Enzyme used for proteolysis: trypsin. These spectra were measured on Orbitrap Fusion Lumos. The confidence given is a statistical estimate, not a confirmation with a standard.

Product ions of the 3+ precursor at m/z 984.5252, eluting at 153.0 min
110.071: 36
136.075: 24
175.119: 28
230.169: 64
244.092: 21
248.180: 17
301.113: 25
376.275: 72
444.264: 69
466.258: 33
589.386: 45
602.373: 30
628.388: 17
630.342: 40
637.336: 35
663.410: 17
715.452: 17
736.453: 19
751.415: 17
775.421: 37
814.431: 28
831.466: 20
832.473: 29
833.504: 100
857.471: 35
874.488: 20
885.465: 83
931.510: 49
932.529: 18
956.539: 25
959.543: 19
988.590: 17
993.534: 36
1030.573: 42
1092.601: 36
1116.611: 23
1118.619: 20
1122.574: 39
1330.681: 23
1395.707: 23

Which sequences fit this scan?
[TMT6plex]-LEVGM[Oxidation]VGVNEGLISSVEC[Carbamidomethyl]PFGGVK[TMT6plex] [0.99]

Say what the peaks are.
230.17 (intact tag), 301.11 (NEG internal), 376.28 (y1), 589.39 (y4), 628.39 (b4), 736.45 (y5), 775.42 (b5), 833.50 (y6), 874.49 (b6), 931.51 (b7), 993.53 (y7), 1030.57 (b8), 1122.57 (y8), 1330.68 (b11), 1395.71 (y11)
Looks chimeric with: [TMT6plex]-GTITIQDTGIGMTQEELVSNLGTIAR [z=3] - 175.12 (y1), 602.37 (b4), 715.45 (b5), 831.47 (y8), 1116.61 (b9)